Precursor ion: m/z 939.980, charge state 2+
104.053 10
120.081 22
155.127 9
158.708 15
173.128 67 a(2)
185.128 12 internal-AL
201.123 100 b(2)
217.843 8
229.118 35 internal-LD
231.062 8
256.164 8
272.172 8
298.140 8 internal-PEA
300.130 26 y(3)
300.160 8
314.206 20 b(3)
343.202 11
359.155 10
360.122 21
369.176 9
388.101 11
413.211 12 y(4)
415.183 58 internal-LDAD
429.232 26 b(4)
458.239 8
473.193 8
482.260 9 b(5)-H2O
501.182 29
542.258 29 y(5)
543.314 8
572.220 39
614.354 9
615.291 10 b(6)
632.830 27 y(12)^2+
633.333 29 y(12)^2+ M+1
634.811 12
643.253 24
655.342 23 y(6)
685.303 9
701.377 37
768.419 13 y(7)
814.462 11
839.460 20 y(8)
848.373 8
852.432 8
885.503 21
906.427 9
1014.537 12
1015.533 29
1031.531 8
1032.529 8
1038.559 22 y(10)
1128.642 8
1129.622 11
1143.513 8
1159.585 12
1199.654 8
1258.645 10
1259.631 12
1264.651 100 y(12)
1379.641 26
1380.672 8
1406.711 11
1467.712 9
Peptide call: SILDADPEAQALLEISGH
Assignment confidence: high
Runners-up: none found
PTMs: none | Molecular formula: C81H131N21O30 | Backbone bonds with an ion: 11 of 17 | Protein's organism: Homo sapiens

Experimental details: The sample analysed here came from Homo sapiens. The fragmentation method was HCD.